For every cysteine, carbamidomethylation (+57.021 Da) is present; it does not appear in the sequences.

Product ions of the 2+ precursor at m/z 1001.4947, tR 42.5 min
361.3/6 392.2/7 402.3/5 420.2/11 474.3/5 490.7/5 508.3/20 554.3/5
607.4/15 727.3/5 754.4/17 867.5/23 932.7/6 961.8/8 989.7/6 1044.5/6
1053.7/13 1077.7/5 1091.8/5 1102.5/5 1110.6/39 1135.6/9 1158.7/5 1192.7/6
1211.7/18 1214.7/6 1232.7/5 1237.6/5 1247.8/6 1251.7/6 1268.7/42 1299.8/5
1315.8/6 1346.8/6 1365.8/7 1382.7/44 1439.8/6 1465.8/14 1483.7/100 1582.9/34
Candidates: {"GFSGAVTNGTGWLFVFEGR": "almost certain"}
PTMs: none; Formula: C93H132N24O26; Calculated monoisotopic mass: 2000.9745 Da; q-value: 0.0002; Measured neutral mass: 2000.975 Da
Labelled peaks: [(361.3, "y3"), (392.2, "a5"), (402.3, "b5-H2O"), (420.2, "b5"), (508.3, "y4"), (607.4, "y5"), (754.4, "y6"), (867.5, "y7"), (1053.7, "y8"), (1110.6, "y9"), (1135.6, "b12"), (1211.7, "y10"), (1251.7, "y11-NH3"), (1268.7, "y11"), (1365.8, "y12-NH3"), (1382.7, "y12"), (1465.8, "y13-H2O"), (1483.7, "y13"), (1582.9, "y14")]

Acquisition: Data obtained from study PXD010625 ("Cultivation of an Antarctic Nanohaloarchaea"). Experimental condition: run type: fraction series; organism: Candidatus Nanohaloarchaeum antarcticus with Halorubrum lacusprofundi (enrichment co-culture); material: cells (whole cell protein extract); extract: SDS-PAGE gel slice, in-gel trypsin digest; fraction: gel slice 52-95 kDa. The peptides result from digestion with trypsin. Which instrument? Orbitrap Fusion Lumos. The fragment scans are low resolution (about ±0.5 m/z).